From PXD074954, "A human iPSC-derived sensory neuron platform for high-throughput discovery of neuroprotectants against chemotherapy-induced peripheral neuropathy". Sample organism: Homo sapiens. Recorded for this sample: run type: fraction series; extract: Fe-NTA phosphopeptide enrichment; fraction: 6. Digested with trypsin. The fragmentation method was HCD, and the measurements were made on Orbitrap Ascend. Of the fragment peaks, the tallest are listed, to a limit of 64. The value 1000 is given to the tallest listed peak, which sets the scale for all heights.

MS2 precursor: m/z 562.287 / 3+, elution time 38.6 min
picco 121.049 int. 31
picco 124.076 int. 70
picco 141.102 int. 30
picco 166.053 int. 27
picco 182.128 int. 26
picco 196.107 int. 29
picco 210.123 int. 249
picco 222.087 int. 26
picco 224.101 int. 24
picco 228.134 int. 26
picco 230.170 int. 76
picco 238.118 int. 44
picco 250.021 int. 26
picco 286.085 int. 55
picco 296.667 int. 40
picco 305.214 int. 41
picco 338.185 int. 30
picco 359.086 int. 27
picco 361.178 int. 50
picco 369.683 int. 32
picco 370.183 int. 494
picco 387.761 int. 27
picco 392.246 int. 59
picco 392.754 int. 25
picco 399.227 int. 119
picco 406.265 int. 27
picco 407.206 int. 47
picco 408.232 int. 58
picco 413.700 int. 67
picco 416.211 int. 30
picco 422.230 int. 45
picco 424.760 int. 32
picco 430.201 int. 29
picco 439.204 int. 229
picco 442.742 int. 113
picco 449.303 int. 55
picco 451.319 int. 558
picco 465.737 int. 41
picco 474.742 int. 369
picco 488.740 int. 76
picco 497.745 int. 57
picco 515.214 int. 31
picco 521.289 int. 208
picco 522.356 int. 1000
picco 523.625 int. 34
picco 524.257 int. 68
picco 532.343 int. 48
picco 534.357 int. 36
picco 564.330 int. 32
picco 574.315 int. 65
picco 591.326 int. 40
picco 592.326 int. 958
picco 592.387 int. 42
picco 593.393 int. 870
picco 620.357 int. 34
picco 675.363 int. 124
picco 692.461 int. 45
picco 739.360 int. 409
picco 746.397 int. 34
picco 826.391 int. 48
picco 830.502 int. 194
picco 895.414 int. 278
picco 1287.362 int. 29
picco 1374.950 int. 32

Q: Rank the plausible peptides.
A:
1) (tmtpro)-SEAM(ox)SS(ph)VAAK(tmtpro) (almost certain)

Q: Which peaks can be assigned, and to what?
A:
ion	m/z
y2	522.356
b3	592.326
y3	593.393
y1	451.319
b4	739.360
b6-98	895.414
b2	521.289
b4-64	675.363
b3-18	574.315
b1	392.246
b5	826.391
y4	692.461
cleaved tag	305.214
y6-98^2	424.760
a3	564.330

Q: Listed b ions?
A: b1, b2, b3, b4 and b5.

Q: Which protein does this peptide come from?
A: NMDA receptor synaptonuclear signaling and neuronal migration factor (NSMF, Q6X4W1), residues 13 to 22.

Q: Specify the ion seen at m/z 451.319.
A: The peak at m/z 451.319 is assigned to y1, which represents the last residue (K), charge 1+.